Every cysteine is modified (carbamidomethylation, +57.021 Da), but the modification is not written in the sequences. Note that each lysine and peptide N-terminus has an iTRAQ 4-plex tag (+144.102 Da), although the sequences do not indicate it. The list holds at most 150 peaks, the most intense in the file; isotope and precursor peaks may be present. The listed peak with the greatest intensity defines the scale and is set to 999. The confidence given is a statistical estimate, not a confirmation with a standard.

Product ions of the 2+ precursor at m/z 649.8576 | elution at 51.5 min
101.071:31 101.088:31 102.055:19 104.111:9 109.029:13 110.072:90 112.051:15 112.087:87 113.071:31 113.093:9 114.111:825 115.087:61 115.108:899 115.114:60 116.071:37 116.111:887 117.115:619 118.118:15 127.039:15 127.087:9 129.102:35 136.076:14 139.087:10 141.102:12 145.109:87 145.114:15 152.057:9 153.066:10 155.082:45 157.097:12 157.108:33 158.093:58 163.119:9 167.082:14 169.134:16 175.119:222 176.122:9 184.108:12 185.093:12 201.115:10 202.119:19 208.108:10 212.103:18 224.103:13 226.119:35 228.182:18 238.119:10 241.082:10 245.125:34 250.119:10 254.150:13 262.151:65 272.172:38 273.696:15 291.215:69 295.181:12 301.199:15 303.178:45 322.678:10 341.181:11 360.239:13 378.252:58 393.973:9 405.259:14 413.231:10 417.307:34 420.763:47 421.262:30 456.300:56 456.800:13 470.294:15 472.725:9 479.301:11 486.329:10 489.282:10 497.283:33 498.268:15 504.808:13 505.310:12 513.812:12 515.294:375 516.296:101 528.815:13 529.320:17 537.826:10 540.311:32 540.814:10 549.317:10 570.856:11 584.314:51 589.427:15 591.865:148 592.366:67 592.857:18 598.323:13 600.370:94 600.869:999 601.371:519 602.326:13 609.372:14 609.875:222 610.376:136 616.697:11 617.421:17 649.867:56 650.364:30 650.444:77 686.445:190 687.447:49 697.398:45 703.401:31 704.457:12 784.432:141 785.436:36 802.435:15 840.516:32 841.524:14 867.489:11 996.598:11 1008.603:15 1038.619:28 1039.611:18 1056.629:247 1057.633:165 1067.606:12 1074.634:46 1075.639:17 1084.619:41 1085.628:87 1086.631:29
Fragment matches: y1 = 175.119 | y2 = 262.151 | y5 = 515.294 | b1 = 417.307 | b3 = 617.421 | y1-18 = 157.108 | y1-17 = 158.093 | y2-17 = 245.125 | y5-18 = 497.283 | y5-17 = 498.268 | y6-98 = 584.314 | y7-98 = 697.398 | b2-18 = 486.329 | b4-98 = 686.445 | b6-98 = 840.516 | b6-98^2 = 420.763 | b7-98^2 = 470.294 | b8-98^2 = 513.812 | a3 = 589.427 | precursor-98^2 = 600.869 | int. PG-28 = 127.087 | int. GV-28 = 129.102 | int. PG = 155.082 | int. GV = 157.097 | int. PGV = 254.150 | int. PGVS = 341.181 | Imm-R-17 = 112.087 | whole tag = 145.109 | tag reporter = 114.111 | tag reporter = 115.108 | tag reporter = 115.114 | tag reporter = 116.111 | tag reporter = 117.115 | tag reporter M+1 = 118.118 | y1 M+1 = 176.122 | b6-98^2 M+1 = 421.262 | y5 M+1 = 516.296 | precursor-98^2 M+1 = 601.371 | b4-98 M+1 = 687.447 | b6-98 M+1 = 841.524
Leading candidate: KSLS[Phospho]PGVSR
Conf.: almost certain
Modified residues: phosphorylation on S4; Molecular formula: C47[13C]6H96N15[15N]2O18P; Calculated monoisotopic mass: 1297.6999 Da; Precursor error: +0.6 ppm; Taxon: Mus musculus; Measured neutral mass: 1297.701 Da

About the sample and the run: Derived from Mus musculus. Recorded for this sample: material: primary astrocytes; extract: singly phosphorylated peptides; fraction: 2. Digestion enzyme: trypsin. Mass spectrometer: Q Exactive.